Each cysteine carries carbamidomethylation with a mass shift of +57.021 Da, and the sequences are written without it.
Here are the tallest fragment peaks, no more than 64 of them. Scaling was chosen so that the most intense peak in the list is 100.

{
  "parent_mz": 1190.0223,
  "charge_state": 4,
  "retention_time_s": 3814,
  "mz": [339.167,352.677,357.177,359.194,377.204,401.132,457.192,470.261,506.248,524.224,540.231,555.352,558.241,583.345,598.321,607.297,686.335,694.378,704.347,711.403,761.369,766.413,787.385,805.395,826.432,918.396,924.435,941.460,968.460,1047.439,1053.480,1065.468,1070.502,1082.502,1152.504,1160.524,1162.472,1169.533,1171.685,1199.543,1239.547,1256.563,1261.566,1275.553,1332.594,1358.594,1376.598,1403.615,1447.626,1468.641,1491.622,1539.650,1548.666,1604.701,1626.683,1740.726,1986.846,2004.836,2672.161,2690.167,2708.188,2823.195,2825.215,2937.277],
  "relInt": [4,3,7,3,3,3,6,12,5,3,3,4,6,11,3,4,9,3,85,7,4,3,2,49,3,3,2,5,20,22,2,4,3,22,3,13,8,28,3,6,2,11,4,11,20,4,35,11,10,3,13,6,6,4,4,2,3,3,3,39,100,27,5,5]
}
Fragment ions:
m/z 377.20: y3 +ETK
m/z 506.25: y4 +E
m/z 607.30: y5 +T
m/z 704.35: y6 +P
m/z 352.68: y6++
m/z 805.40: y7 +T
m/z 968.46: y8 +Y
m/z 1082.50: y9 +N
m/z 1169.53: y10 +S
m/z 1332.59: y11 +Y
m/z 1447.63: y12 +D
m/z 1548.67: y13 +T
m/z 2708.19: y22
m/z 2823.20: y23 +D
m/z 1468.64: y24++ +I
m/z 470.26: b4
m/z 583.35: b5 +L
m/z 711.40: b6 +Q
m/z 826.43: b7 +D
m/z 941.46: b8 +D
m/z 1070.50: b9 +E
m/z 1199.54: b10 +E
m/z 1256.56: b11 +G
m/z 359.19: y3-H2O
m/z 686.34: y6-H2O
m/z 787.39: y7-H2O
m/z 1065.47: y9-NH3
m/z 1152.50: y10-NH3
m/z 2690.17: y22-H2O
m/z 694.38: b6-NH3
m/z 924.44: b8-NH3
m/z 1053.48: b9-NH3
m/z 1239.55: b11-NH3
m/z 1539.65: b26-H2O++
m/z 555.35: a5
m/z 339.17: IEN-H2O internal
m/z 357.18: IEN internal
m/z 457.19: PTEE internal
m/z 558.24: PTEET internal
Match: IIENLQDDEEGFSDSEIDPYQDREEEITDYSNYTPTEETK - firm, 99%
Calculated mass: 4756.0472 Da | Precursor mass error: +2.7 ppm | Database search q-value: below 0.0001 | Residues the ladder does not order: I1-N4, F12-E16, P19-I27, E38-K40

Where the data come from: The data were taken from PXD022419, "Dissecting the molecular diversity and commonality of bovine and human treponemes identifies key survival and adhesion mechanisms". Sample conditions: organism: Treponema phagedenis; material: cell pellet. Digestion enzyme: trypsin. Instrument = Q Exactive.